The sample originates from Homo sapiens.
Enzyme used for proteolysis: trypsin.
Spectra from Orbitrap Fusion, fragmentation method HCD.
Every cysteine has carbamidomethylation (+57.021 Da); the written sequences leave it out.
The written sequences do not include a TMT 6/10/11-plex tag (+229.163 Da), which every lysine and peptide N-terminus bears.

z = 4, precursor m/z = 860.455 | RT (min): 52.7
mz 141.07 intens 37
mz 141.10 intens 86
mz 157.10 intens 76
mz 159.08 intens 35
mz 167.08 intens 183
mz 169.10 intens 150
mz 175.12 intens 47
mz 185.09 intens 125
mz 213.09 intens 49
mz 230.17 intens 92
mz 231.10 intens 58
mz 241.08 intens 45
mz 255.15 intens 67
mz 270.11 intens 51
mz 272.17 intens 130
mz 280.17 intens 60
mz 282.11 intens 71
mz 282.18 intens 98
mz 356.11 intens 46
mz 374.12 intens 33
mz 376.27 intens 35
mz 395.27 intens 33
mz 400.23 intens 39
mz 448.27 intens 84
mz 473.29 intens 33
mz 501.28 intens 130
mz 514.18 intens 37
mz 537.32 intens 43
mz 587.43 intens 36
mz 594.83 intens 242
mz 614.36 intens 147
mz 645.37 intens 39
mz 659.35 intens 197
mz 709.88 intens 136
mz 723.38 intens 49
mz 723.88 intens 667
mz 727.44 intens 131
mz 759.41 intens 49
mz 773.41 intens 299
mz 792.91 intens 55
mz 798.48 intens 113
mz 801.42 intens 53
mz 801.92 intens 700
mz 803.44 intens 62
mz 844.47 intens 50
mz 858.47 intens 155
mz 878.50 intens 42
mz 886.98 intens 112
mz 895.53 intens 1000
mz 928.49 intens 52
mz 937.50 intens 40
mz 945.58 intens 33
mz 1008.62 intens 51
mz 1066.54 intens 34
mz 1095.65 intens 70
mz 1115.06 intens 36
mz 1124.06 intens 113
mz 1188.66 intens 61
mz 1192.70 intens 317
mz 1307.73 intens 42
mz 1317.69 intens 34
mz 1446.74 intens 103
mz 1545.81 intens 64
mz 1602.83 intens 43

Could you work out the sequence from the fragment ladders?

A precursor at m/z 860.455 with charge 4+ means a neutral mass of 3437.791 Da.

With water plus a proton (19.018) as the starting point, the y ladder from the C-terminus reads:
y1 175.12: +156.10 = R
y2 272.17: +97.05 = P
y3 400.23: +128.06 = Q
y4 501.28: +101.05 = T
y5 614.36: +113.08 = L/I
y6 727.44: +113.08 = L/I
y7 798.48: +71.04 = A
y8 895.53: +97.05 = P
y9 1008.62: +113.09 = L/I
y10 1095.65: +87.03 = S
y11 1192.70: +97.05 = P
y12 1307.73: +115.03 = D
What remains between the final y ion and the whole peptide (MH+)? 2131.07 = a gap that this step does not resolve

b ladder (N-terminus first), start = proton (1.007):
b1 587.43: +586.42 = K(+229.16) with the terminal +229.16
b 945.58: +358.15 = a gap that this step does not resolve
b 1188.66: +243.08 = possibly D + Q, or E + N
b 1317.69: +129.03 = E
b 1446.74: +129.05 = E
b 1545.81: +99.07 = V
b 1602.83: +57.02 = G

The complement of y 1307.73 lies 529.25 from b 1602.83: a gap that this step does not resolve

Together the steps give K{358.15}{243.08}EEVG{529.25}DPSLPALLTQPR, with each open stretch written as its mass. L = Leu or Ile.

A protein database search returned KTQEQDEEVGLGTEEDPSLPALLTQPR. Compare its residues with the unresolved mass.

- TQE: calculated 358.149, observed 358.15
- QD: calculated 243.086, observed 243.08
- LGTEE: calculated 529.238, observed 529.25
Peptide mass: 3437.793 Da (calculated).

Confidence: high
Explained peaks: y8 895.53; b10(2+) 801.92; b8(2+) 723.88; y11 1192.70; b9(2+) 773.41; b6(2+) 594.83; b7(2+) 659.35; internal PS-H2O 167.08; b11(2+) 858.47; internal PA 169.10; y5 614.36; y13-H2O(2+) 709.88; y6 727.44; y4 501.28; y2 272.17; internal PS 185.09; b16(2+) 1124.06; y7 798.48; b12(2+) 886.98; b8 1446.74; internal LPA 282.18; cleaved tag 230.17; internal PA-CO 141.10; y8(2+) 448.27; internal VG 157.10; y10 1095.65; y2-NH3 255.15; b9 1545.81; b6 1188.66; internal TE 231.10; b10-H2O(2+) 792.91; b13-H2O(2+) 928.49; y9 1008.62; internal DP 213.09; y1 175.12; internal DEE-H2O 356.11; b5(2+) 537.32; b10 1602.83; y8-NH3 878.50; y12 1307.73; b13(2+) 937.50; y3 400.23; internal GT-H2O 141.07; b16-H2O(2+) 1115.06; b1 587.43; internal GT 159.08; b7 1317.69; b15(2+) 1066.54; internal LPAL 395.27; b4 945.58; b4(2+) 473.29; internal DEE 374.12